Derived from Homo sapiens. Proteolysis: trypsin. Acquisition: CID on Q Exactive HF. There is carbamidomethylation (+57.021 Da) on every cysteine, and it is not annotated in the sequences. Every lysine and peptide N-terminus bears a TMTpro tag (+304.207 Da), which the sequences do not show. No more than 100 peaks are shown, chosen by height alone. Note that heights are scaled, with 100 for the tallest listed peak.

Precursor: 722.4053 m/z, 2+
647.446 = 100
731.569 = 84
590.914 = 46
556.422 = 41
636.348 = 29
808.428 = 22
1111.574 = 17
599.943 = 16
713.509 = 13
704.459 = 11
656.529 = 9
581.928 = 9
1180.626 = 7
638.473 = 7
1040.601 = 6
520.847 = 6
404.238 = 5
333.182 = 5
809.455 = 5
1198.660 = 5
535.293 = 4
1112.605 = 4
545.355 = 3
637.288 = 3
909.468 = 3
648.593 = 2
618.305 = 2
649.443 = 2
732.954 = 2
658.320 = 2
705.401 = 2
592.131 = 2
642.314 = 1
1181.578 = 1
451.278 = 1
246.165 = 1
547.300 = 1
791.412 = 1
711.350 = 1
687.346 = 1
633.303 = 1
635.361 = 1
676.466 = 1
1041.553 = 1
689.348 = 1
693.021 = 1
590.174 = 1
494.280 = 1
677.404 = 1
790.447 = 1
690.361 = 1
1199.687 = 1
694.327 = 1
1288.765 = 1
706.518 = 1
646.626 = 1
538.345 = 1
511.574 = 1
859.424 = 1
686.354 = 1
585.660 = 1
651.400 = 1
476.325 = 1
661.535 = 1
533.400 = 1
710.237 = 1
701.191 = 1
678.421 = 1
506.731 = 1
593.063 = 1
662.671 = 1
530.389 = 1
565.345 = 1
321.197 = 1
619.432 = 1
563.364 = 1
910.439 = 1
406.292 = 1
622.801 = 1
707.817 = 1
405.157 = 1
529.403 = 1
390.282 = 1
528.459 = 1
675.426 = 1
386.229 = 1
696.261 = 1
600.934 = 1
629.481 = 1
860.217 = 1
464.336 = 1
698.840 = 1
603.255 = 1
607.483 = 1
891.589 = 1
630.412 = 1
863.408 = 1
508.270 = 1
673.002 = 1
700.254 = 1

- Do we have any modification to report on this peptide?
  Nope.

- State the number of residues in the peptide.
  Number of residues: 11.

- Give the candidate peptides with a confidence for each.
  TETPPPLASLN [confident, 99%]

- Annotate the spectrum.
  y3+ = 333.182, b2+ = 535.293, b3+ = 636.348, y8-H2O+ = 790.447, y8-NH3+ = 791.412, y8+ = 808.428, y9+ = 909.468, b7+ = 1040.601, b9-H2O+ = 1180.626, b9+ = 1198.660